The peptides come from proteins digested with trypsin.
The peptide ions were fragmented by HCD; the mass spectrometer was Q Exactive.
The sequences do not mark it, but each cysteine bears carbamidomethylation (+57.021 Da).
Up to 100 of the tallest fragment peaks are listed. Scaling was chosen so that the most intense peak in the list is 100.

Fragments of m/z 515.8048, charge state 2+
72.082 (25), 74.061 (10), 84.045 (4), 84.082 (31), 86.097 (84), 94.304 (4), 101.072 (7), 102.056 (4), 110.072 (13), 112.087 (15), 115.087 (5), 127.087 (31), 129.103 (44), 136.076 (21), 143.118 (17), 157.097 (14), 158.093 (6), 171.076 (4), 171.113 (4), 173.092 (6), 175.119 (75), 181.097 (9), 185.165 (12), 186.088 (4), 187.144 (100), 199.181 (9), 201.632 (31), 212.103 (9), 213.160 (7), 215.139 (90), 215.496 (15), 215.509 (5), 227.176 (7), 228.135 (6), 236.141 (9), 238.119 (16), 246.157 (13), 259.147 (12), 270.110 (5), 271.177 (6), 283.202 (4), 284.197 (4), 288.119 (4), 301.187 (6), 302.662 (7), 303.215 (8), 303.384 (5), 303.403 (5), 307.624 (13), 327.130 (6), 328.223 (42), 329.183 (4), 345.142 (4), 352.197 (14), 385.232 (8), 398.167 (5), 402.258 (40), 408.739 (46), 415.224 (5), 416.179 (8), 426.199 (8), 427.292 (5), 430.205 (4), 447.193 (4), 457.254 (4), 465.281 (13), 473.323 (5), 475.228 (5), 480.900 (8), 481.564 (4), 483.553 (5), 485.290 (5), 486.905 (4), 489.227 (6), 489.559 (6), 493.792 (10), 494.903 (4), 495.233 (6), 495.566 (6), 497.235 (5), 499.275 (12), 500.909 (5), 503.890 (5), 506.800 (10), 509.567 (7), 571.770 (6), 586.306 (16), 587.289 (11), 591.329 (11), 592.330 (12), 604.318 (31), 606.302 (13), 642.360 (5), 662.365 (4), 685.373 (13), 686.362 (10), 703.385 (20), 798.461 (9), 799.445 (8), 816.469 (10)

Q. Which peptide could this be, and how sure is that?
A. TLLVSDARR (0.99)

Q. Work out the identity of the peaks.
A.
| m/z | ion |
|---|---|
| 187.144 | a2 |
| 215.139 | b2 |
| 86.097 | L/I immonium |
| 175.119 | y1 |
| 408.739 | y7^2 |
| 328.223 | b3 |
| 402.258 | y3 |
| 604.318 | y5 |
| 72.082 | V immonium |
| 703.385 | y6 |
| 586.306 | y5-18 |
| 112.087 | R-17 immonium |
| 352.197 | y6^2 |
| 465.281 | y8^2 |
| 685.373 | y6-18 |
| 185.165 | int(LV-28) |
| 499.275 | y4-18 |
| 259.147 | y4^2 |
| 587.289 | y5-17 |
| 74.061 | a1 |
| 686.362 | y6-17 |
| 506.800 | parent-18^2 |
| 816.469 | y7 |
| 199.181 | int(LL-28) |
| 798.461 | y7-18 |
| 385.232 | y3-17 |
| 799.445 | y7-17 |
| 213.160 | int(LV) |
| 302.662 | y5^2 |
| 227.176 | int(LL) |
| 158.093 | y1-17 |
| 427.292 | b4 |
| 430.205 | int(SDAR) |